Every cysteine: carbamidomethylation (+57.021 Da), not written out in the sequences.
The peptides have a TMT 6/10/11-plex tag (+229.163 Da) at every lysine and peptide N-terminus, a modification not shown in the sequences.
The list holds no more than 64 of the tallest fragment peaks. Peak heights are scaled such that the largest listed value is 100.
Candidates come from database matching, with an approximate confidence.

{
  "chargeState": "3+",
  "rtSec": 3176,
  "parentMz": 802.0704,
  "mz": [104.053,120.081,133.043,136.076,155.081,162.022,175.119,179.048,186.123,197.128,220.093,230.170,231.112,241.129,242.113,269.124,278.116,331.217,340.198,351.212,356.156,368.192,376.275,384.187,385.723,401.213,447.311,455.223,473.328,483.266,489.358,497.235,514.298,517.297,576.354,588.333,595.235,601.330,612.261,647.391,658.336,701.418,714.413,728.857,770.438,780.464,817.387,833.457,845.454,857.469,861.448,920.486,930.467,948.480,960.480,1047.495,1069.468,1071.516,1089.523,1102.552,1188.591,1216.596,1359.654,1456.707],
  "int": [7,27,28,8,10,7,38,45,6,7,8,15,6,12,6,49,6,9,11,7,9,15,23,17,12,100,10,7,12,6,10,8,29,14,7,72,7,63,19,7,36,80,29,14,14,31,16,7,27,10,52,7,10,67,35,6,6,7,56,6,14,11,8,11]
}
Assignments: 104.053 (imm. M); 133.043 (imm. C(cam)); 155.081 (internal PG); 175.119 (y1); 230.170 (tag ion); 242.113 (internal SPG); 269.124 (internal PGN); 331.217 (b1); 356.156 (internal SPGN); 368.192 (internal PGNV); 384.187 (y3-17); 401.213 (y3); 497.235 (internal PGNVE); 514.298 (y4); 517.297 (b2); 588.333 (b3); 601.330 (y5); 612.261 (internal PGNVED); 701.418 (b4); 714.413 (y6); 728.857 (y13(2+)); 833.457 (a5); 845.454 (y7); 861.448 (b5); 920.486 (a6); 930.467 (b6-18); 948.480 (b6); 960.480 (y8); 1071.516 (y9-18); 1089.523 (y9); 1102.552 (b8); 1188.591 (y10); 1216.596 (b9); 1359.654 (y12); 1456.707 (y13)
Best hit: TWAICSPGNVEDMLSLPER
Confidence: firm, 99%
Competing matches: n/a
PTMs: only the fixed ones
Molecular formula: C101[13C]4H167N26[15N]O33S2
Mass error: +5.3 ppm
Explained intensity: 72%
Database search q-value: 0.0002
Protein match: Carbohydrate kinase family protein (DQK91_09390, A0A6P1ZHZ5)
Residues: 137-155
Species: Oceanidesulfovibrio marinus
Residues the ladder does not order: P17-E18

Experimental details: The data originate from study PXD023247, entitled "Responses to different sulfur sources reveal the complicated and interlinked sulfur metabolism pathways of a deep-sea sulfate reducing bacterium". Sample: Oceanidesulfovibrio marinus. Recorded for this sample: run type: fraction series; strain: CS1; material: cells. Proteins were digested with trypsin. Acquisition: HCD on Q Exactive Plus.